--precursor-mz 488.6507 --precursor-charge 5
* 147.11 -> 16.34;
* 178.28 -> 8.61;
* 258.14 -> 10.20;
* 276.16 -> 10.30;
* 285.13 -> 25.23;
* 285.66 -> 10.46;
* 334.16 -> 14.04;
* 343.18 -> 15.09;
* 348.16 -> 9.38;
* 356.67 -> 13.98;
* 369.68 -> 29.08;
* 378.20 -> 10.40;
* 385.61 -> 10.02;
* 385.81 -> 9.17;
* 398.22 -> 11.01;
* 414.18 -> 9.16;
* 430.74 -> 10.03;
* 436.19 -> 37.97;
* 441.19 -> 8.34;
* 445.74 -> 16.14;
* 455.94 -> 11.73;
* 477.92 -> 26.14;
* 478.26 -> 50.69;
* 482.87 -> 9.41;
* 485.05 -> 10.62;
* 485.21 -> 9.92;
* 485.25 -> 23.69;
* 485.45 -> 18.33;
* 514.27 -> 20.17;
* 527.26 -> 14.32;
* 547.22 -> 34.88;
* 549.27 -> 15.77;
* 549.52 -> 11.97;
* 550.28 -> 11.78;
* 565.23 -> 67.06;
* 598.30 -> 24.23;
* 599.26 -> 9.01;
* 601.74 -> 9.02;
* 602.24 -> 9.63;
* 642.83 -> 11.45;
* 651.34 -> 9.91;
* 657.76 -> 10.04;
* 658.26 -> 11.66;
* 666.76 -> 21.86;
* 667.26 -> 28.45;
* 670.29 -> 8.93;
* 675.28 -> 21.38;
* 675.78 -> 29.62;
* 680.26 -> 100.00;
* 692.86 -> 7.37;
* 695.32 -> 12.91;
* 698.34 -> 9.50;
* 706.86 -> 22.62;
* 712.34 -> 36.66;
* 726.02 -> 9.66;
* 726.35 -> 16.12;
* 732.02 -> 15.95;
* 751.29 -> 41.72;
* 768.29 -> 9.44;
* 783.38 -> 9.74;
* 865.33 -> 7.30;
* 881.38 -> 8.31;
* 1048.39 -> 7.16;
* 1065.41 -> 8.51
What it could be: {"EGRAGFRPVEAGGQHGGRSGETVK": 0.90}
Chemical formula: C101H163N37O34
Mass error: +0.3 ppm
Matched intensity: 21%
Cleavages seen: 7 of 23
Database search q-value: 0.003
Protein: Protein CASC3 (CASC3, O15234)
Residues: 321-344
Species: Homo sapiens
Precursor neutral mass: 2438.217 Da
Order not fixed by the main ion series: E1-E10, A11-G13, G16-E21
Annotation:
* 147.11 -> 16.34 = y(1);
* 178.28 -> 8.61 = n/a;
* 258.14 -> 10.20 = y(5)-H2O^2+;
* 276.16 -> 10.30 = n/a;
* 285.13 -> 25.23 = n/a;
* 285.66 -> 10.46 = n/a;
* 334.16 -> 14.04 = n/a;
* 343.18 -> 15.09 = y(10)^3+;
* 348.16 -> 9.38 = n/a;
* 356.67 -> 13.98 = n/a;
* 369.68 -> 29.08 = n/a;
* 378.20 -> 10.40 = n/a;
* 385.61 -> 10.02 = n/a;
* 385.81 -> 9.17 = n/a;
* 398.22 -> 11.01 = n/a;
* 414.18 -> 9.16 = n/a;
* 430.74 -> 10.03 = n/a;
* 436.19 -> 37.97 = n/a;
* 441.19 -> 8.34 = n/a;
* 445.74 -> 16.14 = y(9)^2+;
* 455.94 -> 11.73 = n/a;
* 477.92 -> 26.14 = n/a;
* 478.26 -> 50.69 = n/a;
* 482.87 -> 9.41 = n/a;
* 485.05 -> 10.62 = prec-H2O^5+;
* 485.21 -> 9.92 = n/a;
* 485.25 -> 23.69 = prec-NH3^5+;
* 485.45 -> 18.33 = prec-NH3^5+ isotope;
* 514.27 -> 20.17 = y(10)^2+;
* 527.26 -> 14.32 = n/a;
* 547.22 -> 34.88 = n/a;
* 549.27 -> 15.77 = n/a;
* 549.52 -> 11.97 = n/a;
* 550.28 -> 11.78 = b(10)^2+;
* 565.23 -> 67.06 = n/a;
* 598.30 -> 24.23 = y(12)-NH3^2+;
* 599.26 -> 9.01 = n/a;
* 601.74 -> 9.02 = n/a;
* 602.24 -> 9.63 = n/a;
* 642.83 -> 11.45 = b(13)^2+;
* 651.34 -> 9.91 = n/a;
* 657.76 -> 10.04 = n/a;
* 658.26 -> 11.66 = n/a;
* 666.76 -> 21.86 = n/a;
* 667.26 -> 28.45 = n/a;
* 670.29 -> 8.93 = n/a;
* 675.28 -> 21.38 = n/a;
* 675.78 -> 29.62 = n/a;
* 680.26 -> 100.00 = n/a;
* 692.86 -> 7.37 = n/a;
* 695.32 -> 12.91 = n/a;
* 698.34 -> 9.50 = b(21)^3+;
* 706.86 -> 22.62 = b(14)^2+;
* 712.34 -> 36.66 = n/a;
* 726.02 -> 9.66 = n/a;
* 726.35 -> 16.12 = y(15)-H2O^2+;
* 732.02 -> 15.95 = b(22)^3+;
* 751.29 -> 41.72 = n/a;
* 768.29 -> 9.44 = n/a;
* 783.38 -> 9.74 = n/a;
* 865.33 -> 7.30 = n/a;
* 881.38 -> 8.31 = n/a;
* 1048.39 -> 7.16 = n/a;
* 1065.41 -> 8.51 = n/a
Looks chimeric with: IFHEANADEC[Carbamidomethyl]EK, 3+, precursor 488.21. Ions: 276.16 -> y(2) | 398.22 -> b(3) | 436.19 -> y(3) | 527.26 -> b(4) | 565.23 -> y(4) | 680.26 -> y(5) | 712.34 -> b(6) | 751.29 -> y(6) | 783.38 -> b(7) | 865.33 -> y(7) | 1065.41 -> y(9)

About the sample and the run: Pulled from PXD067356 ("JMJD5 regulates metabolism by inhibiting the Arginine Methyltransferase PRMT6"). Organisms in this study: Homo sapiens and Mus musculus. The study asks how the dioxygenase JMJD5 acts on its targets and identifies arginine hydroxylation of ISY1, which then inhibits PRMT6. These runs analyse ISY1 in the presence of wild-type or catalytically dead JMJD5, in triplicate, presumably to detect the JMJD5-dependent hydroxylation. Experimental condition: genotype: JMJD5 wild type. Protease for the digest: trypsin. The mass spectrometer used was Orbitrap Fusion Lumos, with HCD as the fragmentation method.